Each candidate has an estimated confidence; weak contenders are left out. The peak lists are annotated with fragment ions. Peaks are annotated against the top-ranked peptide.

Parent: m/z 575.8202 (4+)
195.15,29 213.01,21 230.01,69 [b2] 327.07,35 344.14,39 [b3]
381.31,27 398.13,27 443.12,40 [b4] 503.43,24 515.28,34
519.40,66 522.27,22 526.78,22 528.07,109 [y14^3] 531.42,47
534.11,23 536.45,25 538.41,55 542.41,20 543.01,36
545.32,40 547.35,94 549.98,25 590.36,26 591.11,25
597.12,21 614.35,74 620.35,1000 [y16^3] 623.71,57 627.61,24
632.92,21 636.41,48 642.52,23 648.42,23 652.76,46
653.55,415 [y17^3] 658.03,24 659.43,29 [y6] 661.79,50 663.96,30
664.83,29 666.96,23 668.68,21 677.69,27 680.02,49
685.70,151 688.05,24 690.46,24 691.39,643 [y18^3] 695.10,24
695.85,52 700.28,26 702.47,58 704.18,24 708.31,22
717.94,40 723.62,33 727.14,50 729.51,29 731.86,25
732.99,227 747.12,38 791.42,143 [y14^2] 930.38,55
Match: DNNVYNPEKVKNLLKEAKLA
Certainty: high, 99%
Also possible: n/a
Modifications: none
Elemental formula: C102H170N28O32
Mass error: -0.8 ppm
Matched intensity: 53%
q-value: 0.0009
Order not fixed by the main ion series: D1-N2, Y5-N6, P7-L14, K15-A20

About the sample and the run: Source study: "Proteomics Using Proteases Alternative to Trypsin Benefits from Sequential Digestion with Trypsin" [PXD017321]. Sample origin: Schizosaccharomyces pombe OY26. The sample: strain: oy26; material: whole cell lysate; extract: in-gel digest with AspN. Peptides were generated by digestion with Asp-N. Spectra were recorded on LTQ Orbitrap Elite using CID fragmentation. Fragments were measured at unit resolution, so match them within 0.5 m/z.